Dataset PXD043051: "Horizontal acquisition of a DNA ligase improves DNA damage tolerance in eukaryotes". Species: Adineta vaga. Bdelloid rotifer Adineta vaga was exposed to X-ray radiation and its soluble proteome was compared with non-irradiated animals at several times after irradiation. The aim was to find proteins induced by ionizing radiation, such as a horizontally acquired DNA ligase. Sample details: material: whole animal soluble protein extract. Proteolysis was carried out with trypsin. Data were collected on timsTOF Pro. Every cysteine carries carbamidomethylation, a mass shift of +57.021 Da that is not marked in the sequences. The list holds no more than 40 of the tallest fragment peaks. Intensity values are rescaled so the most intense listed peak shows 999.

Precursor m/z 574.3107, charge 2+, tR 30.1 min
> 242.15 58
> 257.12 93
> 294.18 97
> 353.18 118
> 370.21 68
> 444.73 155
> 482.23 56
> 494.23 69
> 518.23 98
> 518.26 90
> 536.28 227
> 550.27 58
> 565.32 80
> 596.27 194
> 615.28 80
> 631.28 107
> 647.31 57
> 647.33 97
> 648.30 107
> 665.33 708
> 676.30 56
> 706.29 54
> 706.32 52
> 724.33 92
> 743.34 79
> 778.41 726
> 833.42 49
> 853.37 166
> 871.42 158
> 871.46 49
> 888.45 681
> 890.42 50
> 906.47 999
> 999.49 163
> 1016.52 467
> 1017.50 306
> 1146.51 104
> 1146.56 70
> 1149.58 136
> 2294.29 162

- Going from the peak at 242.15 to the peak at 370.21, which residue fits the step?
  A difference of 128.06 is observed; it matches glutamine (Q), residue mass 128.06.

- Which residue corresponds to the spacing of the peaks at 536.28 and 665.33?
  The gap equals 129.05 and corresponds to glutamate (E), which has a residue mass of 129.04.

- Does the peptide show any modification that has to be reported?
  Nope.

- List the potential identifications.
  LQQLENQFK, very strong, 99%

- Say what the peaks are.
  294.18: y2, 536.28: y4, 665.33: y5, 778.41: y6, 906.47: y7, 242.15: b2, 370.21: b3, 647.31: y5-H2O, 648.30: y5-NH3, 888.45: y7-H2O, 444.73: y7-H2O++, 1016.52: y8-H2O, 1017.50: y8-NH3, 353.18: b3-NH3, 257.12: internal-QQ